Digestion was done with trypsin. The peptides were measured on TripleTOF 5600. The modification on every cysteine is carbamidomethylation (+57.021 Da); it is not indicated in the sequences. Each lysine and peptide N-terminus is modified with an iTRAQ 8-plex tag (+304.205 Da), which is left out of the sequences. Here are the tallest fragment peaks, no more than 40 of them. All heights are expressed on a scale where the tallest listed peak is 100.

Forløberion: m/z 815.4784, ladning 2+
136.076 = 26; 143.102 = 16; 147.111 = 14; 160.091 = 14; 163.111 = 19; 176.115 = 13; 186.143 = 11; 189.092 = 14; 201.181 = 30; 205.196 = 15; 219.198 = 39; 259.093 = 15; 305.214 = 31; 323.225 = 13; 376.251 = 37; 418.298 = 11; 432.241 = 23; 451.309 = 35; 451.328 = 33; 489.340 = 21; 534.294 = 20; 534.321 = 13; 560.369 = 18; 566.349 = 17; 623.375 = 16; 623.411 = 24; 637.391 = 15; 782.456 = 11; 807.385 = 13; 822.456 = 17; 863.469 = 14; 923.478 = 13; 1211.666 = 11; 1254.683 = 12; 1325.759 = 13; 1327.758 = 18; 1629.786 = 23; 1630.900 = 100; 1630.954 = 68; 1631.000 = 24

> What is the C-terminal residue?
That is lysine (K).

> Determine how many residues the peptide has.
Peptide length = 9 residues.

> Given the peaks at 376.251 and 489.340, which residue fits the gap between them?
Here the gap is 113.089, a match for leucine or isoleucine (L/I) with its residue mass of 113.084.

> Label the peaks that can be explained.
y1 +K = 451.309, y2 +D = 566.349, y8 = 1254.683, b1 +A = 376.251, b2 +I = 489.340, b3 +A = 560.369, b5 +FD = 822.456, whole tag = 305.214

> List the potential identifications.
1. AIAFDEIDK - near certain

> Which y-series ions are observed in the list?
y1, y2 and y8.

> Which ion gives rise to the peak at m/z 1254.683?
m/z 1254.683 is assigned as y8, that is, the last 8 residues (IAFDEIDK), charge 1+.

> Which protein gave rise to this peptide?
Elongation factor Tu (Ahy_B06g080075, A0A444YGW9), residues 100 to 108 (other genes whose proteins hold it: 1).

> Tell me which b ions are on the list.
b1, b2, b3 and b5.